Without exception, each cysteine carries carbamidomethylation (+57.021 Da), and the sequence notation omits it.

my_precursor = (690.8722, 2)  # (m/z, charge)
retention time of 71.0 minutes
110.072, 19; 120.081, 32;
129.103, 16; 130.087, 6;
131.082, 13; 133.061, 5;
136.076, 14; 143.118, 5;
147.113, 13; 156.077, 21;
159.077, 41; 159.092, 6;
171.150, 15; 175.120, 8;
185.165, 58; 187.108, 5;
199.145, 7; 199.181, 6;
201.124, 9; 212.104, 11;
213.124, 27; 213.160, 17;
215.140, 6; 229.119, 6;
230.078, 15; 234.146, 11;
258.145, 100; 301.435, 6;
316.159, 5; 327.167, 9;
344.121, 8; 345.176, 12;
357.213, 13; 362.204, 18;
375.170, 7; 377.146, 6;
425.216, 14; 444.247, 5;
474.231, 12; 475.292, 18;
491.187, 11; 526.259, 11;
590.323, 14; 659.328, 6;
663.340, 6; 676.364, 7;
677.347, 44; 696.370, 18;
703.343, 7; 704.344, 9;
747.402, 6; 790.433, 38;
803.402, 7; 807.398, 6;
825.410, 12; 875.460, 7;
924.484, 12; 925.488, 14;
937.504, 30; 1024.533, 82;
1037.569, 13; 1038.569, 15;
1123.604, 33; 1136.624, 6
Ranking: {"SAVVSFLSDIQSK": "confident"}
Elemental formula: C61H101N15O21; Matched intensity: 54%; Cleavages seen: 10 of 12; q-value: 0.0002; Protein: Serotransferrin (tfa, B8JL43); Residues: 595-607; Neutral mass: 1379.730 Da; Order taken from the database: S1-A2, S8-D9
Identified fragments:
imm(F)	120.08
y1-H2O	129.10
y1-NH3	130.09
a2	131.08
y1	147.11
b2	159.08
int. VV-CO	171.15
int. VS	187.11
int. VV	199.15
int. LS	201.12
int. DI	229.12
y2	234.15
b3	258.15
y3-NH3	345.18
b4	357.21
y3	362.20
b5	444.25
y4	475.29
y6	677.35
y7	790.43
y8	937.50
y9	1024.53
y10	1123.60

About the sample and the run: The analysed material came from Danio rerio. The sample: material: gastrointestinal tract. Proteins were cut into peptides with trypsin. For these measurements the instrument was Q Exactive HF and fragmentation was done by HCD.